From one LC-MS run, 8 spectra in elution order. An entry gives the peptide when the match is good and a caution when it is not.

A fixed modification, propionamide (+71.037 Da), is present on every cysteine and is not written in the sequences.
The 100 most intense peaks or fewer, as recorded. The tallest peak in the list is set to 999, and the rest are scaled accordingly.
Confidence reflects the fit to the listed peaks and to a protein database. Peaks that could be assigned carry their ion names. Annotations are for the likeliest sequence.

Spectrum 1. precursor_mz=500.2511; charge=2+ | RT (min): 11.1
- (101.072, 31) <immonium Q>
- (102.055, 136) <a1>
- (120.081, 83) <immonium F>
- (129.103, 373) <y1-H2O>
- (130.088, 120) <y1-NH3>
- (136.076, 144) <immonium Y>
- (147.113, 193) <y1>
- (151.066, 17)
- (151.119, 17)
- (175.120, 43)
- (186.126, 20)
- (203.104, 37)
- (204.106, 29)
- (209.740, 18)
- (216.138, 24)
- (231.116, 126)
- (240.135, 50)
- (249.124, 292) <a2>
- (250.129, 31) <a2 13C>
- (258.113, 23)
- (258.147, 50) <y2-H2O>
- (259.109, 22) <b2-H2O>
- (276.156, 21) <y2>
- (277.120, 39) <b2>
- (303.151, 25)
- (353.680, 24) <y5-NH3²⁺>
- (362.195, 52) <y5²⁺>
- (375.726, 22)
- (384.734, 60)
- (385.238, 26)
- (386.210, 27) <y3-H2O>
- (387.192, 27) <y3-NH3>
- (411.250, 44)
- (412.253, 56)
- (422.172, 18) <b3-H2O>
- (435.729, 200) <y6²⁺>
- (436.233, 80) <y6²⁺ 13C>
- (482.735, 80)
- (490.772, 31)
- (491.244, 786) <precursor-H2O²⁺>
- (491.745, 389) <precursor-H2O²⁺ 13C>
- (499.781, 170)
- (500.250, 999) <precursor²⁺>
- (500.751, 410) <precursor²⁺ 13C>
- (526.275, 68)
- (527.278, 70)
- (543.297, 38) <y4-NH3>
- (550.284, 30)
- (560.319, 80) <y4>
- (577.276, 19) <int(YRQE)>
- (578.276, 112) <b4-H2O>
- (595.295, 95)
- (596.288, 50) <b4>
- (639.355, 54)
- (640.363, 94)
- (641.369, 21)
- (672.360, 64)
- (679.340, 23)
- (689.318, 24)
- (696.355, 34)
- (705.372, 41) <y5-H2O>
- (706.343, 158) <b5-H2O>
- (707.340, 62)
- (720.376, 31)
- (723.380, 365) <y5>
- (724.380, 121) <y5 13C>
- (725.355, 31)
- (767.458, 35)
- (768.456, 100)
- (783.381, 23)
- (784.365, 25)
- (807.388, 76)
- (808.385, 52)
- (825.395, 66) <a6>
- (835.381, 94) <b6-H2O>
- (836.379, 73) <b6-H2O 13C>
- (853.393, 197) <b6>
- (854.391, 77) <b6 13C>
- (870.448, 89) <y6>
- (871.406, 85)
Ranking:
- EFYRQEK 90%
PTMs: none
Theoretical neutral mass: 998.4821 Da
Mass error: +5.5 ppm
Source protein: N-acetyl-gamma-glutamyl-phosphate reductase (argC, A0A1M6J209)

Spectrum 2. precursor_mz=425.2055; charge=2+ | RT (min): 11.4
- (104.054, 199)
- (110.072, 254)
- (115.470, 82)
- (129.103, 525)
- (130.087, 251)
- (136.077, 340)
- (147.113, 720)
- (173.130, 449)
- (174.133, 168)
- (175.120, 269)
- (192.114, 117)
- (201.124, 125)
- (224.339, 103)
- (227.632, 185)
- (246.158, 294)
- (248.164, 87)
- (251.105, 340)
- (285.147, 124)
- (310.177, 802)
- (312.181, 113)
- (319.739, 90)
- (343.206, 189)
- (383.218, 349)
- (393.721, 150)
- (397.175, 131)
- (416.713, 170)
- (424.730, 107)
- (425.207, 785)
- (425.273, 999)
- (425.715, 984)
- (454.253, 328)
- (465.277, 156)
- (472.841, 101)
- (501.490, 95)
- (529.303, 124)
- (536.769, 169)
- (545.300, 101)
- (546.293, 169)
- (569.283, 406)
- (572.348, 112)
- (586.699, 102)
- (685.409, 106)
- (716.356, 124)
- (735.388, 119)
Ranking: not identified

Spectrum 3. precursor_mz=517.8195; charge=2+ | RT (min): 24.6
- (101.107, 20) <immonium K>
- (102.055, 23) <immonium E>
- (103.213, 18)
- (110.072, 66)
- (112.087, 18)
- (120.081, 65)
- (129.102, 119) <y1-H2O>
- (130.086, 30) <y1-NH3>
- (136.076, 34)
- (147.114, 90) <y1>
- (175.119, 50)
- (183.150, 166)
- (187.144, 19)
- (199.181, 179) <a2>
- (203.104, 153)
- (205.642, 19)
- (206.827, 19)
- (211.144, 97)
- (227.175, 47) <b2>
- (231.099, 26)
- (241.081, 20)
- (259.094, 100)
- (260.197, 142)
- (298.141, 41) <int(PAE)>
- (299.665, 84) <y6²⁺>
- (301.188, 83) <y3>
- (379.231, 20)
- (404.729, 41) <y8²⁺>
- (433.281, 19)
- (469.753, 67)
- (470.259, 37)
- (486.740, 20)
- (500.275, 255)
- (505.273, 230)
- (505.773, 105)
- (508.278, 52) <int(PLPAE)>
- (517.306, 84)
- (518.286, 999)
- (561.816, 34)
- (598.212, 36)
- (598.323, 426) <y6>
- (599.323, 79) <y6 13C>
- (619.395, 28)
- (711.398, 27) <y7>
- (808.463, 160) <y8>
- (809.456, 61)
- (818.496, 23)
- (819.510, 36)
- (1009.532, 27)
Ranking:
- IIPLPAEPGK 85%
PTMs: none
Theoretical neutral mass: 1033.6172 Da
Mass error: +7.0 ppm
Source protein: Looped-hinge helix DNA binding domain-containing protein, AbrB family (SAMN02745219_00239, A0A1M6AQT2)

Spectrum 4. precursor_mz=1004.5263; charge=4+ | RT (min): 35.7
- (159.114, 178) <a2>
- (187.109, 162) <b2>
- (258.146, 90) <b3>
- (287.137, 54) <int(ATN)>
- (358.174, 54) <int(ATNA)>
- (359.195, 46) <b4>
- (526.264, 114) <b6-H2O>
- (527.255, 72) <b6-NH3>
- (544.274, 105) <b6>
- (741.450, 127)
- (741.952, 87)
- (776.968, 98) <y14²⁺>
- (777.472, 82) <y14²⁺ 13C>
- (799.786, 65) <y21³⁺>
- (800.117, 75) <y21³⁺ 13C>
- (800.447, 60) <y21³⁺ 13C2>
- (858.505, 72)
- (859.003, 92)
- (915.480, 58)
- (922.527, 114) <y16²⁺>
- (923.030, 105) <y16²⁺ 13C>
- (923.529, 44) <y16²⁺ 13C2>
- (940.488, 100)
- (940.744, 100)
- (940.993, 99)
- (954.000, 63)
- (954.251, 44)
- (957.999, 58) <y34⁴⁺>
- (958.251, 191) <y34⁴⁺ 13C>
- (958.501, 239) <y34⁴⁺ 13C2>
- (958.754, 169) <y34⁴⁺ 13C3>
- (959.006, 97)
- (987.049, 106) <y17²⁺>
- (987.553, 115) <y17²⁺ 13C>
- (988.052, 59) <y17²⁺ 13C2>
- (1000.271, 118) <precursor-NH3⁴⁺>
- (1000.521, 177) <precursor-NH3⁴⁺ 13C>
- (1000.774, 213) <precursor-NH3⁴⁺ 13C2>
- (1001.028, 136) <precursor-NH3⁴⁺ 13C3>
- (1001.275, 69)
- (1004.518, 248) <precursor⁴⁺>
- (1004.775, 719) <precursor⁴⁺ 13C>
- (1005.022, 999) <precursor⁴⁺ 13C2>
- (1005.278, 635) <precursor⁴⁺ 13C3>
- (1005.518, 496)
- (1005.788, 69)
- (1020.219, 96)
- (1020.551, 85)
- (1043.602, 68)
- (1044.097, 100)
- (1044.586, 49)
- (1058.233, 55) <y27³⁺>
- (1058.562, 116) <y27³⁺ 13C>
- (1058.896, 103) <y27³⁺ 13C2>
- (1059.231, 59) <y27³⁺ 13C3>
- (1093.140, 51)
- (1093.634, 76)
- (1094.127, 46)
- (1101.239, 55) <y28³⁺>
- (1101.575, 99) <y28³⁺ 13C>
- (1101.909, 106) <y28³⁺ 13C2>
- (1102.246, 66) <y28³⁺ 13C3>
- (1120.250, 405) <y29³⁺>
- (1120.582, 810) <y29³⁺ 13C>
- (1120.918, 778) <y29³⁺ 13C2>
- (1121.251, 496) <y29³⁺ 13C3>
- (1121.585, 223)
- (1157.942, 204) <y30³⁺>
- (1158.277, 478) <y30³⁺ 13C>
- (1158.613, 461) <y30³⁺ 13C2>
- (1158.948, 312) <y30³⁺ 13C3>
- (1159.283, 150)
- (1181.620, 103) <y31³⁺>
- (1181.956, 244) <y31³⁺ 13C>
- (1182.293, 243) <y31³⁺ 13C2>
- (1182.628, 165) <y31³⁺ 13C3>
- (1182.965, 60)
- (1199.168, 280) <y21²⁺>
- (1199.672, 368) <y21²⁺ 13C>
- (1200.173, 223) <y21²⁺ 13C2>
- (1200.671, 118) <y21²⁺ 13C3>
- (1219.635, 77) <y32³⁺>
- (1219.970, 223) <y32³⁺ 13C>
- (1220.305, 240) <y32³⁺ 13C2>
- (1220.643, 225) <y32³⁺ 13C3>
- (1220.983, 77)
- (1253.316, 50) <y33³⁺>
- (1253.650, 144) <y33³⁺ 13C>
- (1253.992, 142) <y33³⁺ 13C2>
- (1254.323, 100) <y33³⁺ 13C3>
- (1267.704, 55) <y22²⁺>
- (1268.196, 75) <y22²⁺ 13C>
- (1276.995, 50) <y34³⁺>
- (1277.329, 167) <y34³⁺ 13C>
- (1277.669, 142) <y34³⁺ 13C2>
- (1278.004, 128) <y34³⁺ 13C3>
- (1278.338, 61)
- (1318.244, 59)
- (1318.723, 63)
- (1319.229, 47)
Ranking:
- SVATNALGEDYMKTHPDVLEQYAPYGLTK[Acetyl]PIPANLR 90%
PTMs: acetylation on K29
Theoretical neutral mass: 4014.0197 Da
Mass error: +14.0 ppm
Source protein: Adenylylsulfate reductase subunit A (SAMN02745219_03058, A0A1M6L506)

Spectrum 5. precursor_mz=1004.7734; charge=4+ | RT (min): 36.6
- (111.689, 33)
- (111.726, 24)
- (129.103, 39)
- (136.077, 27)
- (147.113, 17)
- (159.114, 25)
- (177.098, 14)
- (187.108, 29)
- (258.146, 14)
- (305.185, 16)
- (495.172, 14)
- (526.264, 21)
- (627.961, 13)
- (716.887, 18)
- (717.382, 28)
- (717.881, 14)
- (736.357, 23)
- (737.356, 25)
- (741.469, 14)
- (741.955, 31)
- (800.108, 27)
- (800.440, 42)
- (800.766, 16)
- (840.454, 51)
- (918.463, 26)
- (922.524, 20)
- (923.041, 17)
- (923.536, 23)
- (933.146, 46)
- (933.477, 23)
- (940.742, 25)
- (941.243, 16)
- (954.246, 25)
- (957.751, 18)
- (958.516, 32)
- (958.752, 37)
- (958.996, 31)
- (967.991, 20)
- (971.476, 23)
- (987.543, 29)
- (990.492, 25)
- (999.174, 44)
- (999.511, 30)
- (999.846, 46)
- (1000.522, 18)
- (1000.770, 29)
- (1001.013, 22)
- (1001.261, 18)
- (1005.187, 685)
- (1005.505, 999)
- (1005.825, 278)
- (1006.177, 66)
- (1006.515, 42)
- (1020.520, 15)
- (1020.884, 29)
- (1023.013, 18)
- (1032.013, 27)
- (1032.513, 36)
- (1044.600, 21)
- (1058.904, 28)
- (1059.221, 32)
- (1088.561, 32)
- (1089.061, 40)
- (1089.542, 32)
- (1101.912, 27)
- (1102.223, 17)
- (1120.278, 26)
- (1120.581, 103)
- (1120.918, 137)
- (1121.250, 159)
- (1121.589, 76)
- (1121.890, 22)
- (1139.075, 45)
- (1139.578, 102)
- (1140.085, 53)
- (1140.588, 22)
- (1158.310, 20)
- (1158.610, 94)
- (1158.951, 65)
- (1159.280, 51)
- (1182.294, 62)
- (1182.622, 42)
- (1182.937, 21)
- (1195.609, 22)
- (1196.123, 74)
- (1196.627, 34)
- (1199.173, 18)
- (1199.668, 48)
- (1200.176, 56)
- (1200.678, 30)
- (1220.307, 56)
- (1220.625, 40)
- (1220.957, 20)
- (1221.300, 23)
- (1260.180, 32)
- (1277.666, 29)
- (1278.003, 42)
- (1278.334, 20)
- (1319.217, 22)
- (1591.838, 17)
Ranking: not identified

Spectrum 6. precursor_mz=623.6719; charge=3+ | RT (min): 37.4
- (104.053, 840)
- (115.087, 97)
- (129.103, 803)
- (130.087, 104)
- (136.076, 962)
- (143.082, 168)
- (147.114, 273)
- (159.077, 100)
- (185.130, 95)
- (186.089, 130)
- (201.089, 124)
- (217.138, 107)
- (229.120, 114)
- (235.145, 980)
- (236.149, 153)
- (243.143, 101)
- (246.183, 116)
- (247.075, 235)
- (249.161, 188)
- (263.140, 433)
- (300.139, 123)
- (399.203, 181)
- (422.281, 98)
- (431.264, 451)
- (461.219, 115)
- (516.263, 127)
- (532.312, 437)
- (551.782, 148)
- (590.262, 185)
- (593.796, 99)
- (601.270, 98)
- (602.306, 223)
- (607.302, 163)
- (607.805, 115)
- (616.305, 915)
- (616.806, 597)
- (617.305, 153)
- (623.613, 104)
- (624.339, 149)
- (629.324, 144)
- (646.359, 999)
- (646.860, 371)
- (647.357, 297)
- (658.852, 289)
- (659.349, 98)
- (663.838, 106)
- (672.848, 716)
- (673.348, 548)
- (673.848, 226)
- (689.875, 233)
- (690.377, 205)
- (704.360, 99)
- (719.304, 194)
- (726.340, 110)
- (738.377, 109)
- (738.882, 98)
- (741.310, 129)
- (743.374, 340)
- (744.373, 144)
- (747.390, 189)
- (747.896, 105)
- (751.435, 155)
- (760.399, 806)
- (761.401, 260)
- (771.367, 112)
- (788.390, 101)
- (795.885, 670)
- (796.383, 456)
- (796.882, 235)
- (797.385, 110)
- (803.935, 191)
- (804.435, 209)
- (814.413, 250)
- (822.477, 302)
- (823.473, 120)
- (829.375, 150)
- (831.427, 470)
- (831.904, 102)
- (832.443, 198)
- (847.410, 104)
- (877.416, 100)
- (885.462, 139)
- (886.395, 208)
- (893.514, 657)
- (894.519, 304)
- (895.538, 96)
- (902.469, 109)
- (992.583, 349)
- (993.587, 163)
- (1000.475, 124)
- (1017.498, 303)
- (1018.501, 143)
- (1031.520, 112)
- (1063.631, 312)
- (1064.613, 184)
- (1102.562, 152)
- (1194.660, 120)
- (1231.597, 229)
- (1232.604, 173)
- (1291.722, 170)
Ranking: unassigned
Seems to contain ions of: GGKSMEEKLAAEIMDAANNTGGAVK, charge 4, m/z 623.81; its peaks: y1 147.114, b3 243.143, y2 246.183, y5 431.264, b5 461.219, y6 532.312, b6 590.262, b7 719.304, y8 760.399, y9 831.427, y10 902.469, y11 1017.498, b10 1031.520, b11 1102.562, b12 1231.597

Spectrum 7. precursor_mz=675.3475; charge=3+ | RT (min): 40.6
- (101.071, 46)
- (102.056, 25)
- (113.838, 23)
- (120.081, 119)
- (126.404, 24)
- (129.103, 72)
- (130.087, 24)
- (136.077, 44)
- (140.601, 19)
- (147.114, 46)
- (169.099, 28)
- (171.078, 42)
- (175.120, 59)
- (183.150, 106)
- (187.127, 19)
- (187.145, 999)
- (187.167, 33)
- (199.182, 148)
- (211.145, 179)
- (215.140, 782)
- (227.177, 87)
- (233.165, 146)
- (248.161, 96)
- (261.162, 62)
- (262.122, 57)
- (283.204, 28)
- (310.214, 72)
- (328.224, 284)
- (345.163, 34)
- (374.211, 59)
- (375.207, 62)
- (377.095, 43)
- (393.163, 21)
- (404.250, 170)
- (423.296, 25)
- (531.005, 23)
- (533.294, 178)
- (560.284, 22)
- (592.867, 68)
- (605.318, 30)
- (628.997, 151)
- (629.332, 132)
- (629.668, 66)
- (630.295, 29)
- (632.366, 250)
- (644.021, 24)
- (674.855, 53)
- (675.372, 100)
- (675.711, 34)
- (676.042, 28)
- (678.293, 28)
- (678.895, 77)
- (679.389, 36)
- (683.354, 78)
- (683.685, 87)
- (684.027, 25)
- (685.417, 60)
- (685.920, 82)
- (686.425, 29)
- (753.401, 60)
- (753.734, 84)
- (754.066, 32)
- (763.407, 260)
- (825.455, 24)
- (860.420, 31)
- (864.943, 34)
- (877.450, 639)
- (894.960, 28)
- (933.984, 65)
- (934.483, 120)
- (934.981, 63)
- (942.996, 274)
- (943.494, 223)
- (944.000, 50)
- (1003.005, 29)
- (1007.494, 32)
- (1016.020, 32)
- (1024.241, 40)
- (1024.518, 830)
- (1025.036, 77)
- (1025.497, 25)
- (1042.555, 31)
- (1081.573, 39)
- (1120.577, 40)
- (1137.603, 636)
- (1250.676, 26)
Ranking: no confident match

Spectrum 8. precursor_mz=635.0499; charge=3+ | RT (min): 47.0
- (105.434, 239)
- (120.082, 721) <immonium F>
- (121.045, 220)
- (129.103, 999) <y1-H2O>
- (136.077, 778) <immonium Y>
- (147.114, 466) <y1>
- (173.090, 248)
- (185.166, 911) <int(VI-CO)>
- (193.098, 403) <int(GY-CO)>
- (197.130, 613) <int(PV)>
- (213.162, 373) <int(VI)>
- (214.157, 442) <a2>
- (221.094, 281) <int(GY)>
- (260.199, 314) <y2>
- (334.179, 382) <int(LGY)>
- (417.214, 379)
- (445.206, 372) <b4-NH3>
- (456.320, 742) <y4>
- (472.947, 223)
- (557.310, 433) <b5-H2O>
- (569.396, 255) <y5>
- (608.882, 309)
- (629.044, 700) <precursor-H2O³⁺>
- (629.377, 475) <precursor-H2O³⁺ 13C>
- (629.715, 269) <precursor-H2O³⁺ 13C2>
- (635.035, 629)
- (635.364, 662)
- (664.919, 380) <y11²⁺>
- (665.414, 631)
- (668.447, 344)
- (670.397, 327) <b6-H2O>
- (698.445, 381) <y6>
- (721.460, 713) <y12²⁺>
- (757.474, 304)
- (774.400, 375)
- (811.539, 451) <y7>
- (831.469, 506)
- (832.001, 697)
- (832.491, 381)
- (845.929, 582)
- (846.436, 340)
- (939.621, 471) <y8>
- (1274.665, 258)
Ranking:
- QLGYILFEKLELPVIK 99%
PTMs: none
Theoretical neutral mass: 1902.1230 Da
Mass error: +2.5 ppm
Source protein: DNA polymerase I (polA, A0A1M6FAG6)

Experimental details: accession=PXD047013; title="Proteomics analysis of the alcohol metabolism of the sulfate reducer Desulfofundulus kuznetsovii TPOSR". organism=Desulfofundulus sp. TPOSR. Recorded for this sample: strain: TPOSR (DSM 110707); genome: GCF_011393055.1; material: cells; treatment: lactate (20 mM) as electron donor; time: mid-exponential phase. Proteolysis: trypsin. The spectra come from Orbitrap Exploris 480, and fragmentation was by HCD.